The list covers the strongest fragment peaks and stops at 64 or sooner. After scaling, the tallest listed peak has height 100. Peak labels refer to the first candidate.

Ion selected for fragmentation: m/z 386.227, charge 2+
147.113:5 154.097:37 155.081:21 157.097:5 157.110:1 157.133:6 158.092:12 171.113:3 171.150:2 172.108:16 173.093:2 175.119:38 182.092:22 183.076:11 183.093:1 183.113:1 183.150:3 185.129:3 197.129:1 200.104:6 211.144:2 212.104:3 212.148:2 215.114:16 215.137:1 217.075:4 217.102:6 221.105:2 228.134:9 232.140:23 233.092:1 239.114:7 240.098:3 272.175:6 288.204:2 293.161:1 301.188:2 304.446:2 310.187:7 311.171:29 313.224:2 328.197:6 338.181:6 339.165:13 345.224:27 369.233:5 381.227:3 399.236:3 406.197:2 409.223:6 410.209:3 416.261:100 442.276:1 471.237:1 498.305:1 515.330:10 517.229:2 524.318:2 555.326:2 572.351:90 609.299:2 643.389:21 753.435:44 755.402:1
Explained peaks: 175.119 [y1 +R]; 232.140 [y2 +G]; 345.224 [y3 +I]; 416.261 [y4 +A]; 515.330 [y5 +V]; 572.351 [y6 +G]; 643.389 [y7 +A]; 200.104 [b2 +QA]; 157.110 [y1-H2O]; 158.092 [y1-NH3]; 215.114 [y2-NH3]; 328.197 [y3-NH3]; 399.236 [y4-NH3]; 498.305 [y5-NH3]; 555.326 [y6-NH3]; 182.092 [b2-H2O]; 183.076 [b2-NH3]; 239.114 [b3-H2O]; 240.098 [b3-NH3]; 338.181 [b4-H2O]; 339.165 [b4-NH3]; 409.223 [b5-H2O]; 172.108 [a2]; 157.097 [internal-GV]; 157.133 [internal-AI-CO]; 171.113 [internal-VA]; 185.129 [internal-AI]; 228.134 [internal-AGV]
Best candidate: QAGVAIGR
Probability: 99%
Could also be: none
Mods: none
Calculated mass: 770.4399 Da
Intensity explained: 68%
Bond coverage: 7 of 7
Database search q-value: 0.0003
Organism: Homo sapiens
Precursor neutral mass: 770.439 Da
Order not fixed by the main ion series: none

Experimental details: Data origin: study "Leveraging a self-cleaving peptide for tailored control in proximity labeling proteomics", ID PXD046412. The sample material stems from Homo sapiens. Sample details: material: cells; extract: streptavidin pull-down of biotinylated proteins. Protease: trypsin. Instrument of acquisition: Q Exactive HF. Note that fragments of known charge are reported as if singly charged.